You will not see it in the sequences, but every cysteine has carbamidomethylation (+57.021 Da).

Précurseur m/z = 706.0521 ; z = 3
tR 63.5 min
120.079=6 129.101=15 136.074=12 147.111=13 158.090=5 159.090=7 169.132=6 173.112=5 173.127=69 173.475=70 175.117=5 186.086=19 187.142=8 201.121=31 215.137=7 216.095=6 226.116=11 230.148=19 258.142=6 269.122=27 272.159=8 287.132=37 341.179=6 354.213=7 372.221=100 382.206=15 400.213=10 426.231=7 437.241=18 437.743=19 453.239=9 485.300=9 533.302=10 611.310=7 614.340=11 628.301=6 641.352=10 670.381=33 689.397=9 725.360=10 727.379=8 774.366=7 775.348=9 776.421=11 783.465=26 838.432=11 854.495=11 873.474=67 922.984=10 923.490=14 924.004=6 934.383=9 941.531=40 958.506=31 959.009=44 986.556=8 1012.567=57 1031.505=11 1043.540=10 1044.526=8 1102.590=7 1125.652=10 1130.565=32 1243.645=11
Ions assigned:
- y1+ +K, 147.111
- y4+ +TWV, 533.302
- y6+ +GV, 689.397
- y7+ +S, 776.421
- y8+ +P, 873.474
- y8++, 437.241
- y9+ +I, 986.556
- y18++, 922.984
- y19++ +A, 958.506
- b2+ +SI, 201.121
- b3+ +A, 272.159
- b11+, 1031.505
- b12+ +V, 1130.565
- b13+ +I, 1243.645
- y1-H2O+, 129.101
- b4-H2O+, 341.179
- a2+, 173.127
- internal GVT, 258.142
- internal PSGVTW, 628.301
- Imm-W, 159.090
- y8++ 13C, 437.743
- y18++ 13C, 923.490
- y19++ 13C, 959.009
Best candidate: SIASSGRPTSSVIPSGVTWVK (confidence 90%)
PTMs: none; Elemental formula: C93H154N26O30; Matched intensity: 40%; Backbone bonds with an ion: 9 of 20; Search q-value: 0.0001; Order not shown by the fragments: S1-I2, S4-S11, G16-V17, T18-V20
Apparently also in the isolation window: ANTIASALGQIPQK, 2+, precursor 706.40. Ions: b2+ 186.086, b3+ 287.132, y3+ 372.221, b4+ 400.213, y4+ 485.300, y6+ 670.381, y7+ 783.465, y9+ 941.531, y10+ 1012.567, y11+ 1125.652

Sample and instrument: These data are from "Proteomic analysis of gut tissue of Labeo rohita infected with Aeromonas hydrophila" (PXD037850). Sample: Labeo rohita. Conditions of this sample: material: intestine tissue; treatment: vehicle (PBS injection); time: 48 hours post infection. The proteins were cleaved with trypsin. For these measurements the instrument was Orbitrap Fusion and fragmentation was done by HCD.